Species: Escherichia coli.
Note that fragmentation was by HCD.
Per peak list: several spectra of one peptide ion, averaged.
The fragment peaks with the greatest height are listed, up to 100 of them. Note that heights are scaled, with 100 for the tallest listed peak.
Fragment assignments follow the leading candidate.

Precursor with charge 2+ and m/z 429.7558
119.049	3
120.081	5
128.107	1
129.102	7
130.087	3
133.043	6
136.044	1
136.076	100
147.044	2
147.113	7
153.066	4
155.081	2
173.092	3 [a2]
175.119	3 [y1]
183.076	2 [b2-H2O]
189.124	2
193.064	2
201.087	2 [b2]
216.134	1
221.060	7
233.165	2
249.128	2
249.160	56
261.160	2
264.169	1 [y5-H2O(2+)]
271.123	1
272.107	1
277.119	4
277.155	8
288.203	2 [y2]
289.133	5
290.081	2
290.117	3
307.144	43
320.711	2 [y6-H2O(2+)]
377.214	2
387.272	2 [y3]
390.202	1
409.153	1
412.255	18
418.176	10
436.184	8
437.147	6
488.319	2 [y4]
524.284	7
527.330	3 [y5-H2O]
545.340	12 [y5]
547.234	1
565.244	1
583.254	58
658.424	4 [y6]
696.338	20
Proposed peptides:
  EALGTVLR	90%
Modifications: none
Theoretical neutral mass: 857.4971 Da
Bonds covered: 6 of 7
From protein: Probable outer membrane usher protein EcpC (ecpC, P77802)
Organism: Escherichia coli